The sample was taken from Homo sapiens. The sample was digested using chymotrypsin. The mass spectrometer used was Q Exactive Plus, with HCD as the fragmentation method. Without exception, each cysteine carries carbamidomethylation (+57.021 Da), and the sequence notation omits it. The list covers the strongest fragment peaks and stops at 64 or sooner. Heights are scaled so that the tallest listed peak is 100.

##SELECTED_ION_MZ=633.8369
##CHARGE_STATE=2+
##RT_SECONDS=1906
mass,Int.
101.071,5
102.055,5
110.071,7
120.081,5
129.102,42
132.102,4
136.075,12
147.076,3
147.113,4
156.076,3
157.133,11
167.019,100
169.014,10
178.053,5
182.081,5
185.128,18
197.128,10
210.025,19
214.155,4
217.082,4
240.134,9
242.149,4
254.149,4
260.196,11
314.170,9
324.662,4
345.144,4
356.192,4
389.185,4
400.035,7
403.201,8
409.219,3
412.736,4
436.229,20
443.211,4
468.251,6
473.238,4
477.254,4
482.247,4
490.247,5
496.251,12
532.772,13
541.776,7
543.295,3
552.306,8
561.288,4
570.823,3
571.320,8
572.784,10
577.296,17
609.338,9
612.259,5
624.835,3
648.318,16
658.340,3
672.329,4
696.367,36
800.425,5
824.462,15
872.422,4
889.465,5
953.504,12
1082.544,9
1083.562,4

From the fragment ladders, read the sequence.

The uncharged mass of the precursor at m/z 633.8369 (2+) is 1265.659 Da.

From a start of water plus a proton (19.018), the y ions read from the C-terminal end:
y1 182.081: +163.063 = Y
y3 409.219: +227.138 = perhaps A + R, or L/I + N, or Q + V (order unknown)
y4 496.251: +87.032 = S
y5 609.338: +113.087 = L/I
y6 696.367: +87.029 = S
y7 824.462: +128.095 = K
y8 953.504: +129.042 = E
y9 1082.544: +129.040 = E
Subtracting the last y ion from MH+: 184.12 = perhaps A + L/I (order unknown)

b ladder, read from the N-terminal end, beginning with a proton (1.007):
b2 185.128: +184.121 = perhaps A + L/I (order unknown)
b3 314.170: +129.042 = E
b4 443.211: +129.041 = E
b6 658.340: +215.129 = perhaps K + S (order unknown)

That gives [184.121]EEKSLS[227.138]Y; these steps do not settle the rest. Any L could be I.

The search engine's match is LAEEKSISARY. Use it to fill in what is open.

LA weighs 184.121, for the gap of 184.121.
AR weighs 227.138, for the gap of 227.138.
The peptide's calculated mass is 1265.662 Da.

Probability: 99%
Annotation: 182.081 [y1], 409.219 [y3], 496.251 [y4], 609.338 [y5], 696.367 [y6], 824.462 [y7], 412.736 [y7^2], 953.504 [y8], 477.254 [y8^2], 1082.544 [y9], 541.776 [y9^2], 577.296 [y10^2], 185.128 [b2], 314.170 [b3], 443.211 [b4], 658.340 [b6], 543.295 [b10^2], 468.251 [y8-H2O^2], 532.772 [y9-H2O^2], 157.133 [a2], 624.835 [precursor-H2O^2], 102.055 [immonium E], 136.075 [immonium Y]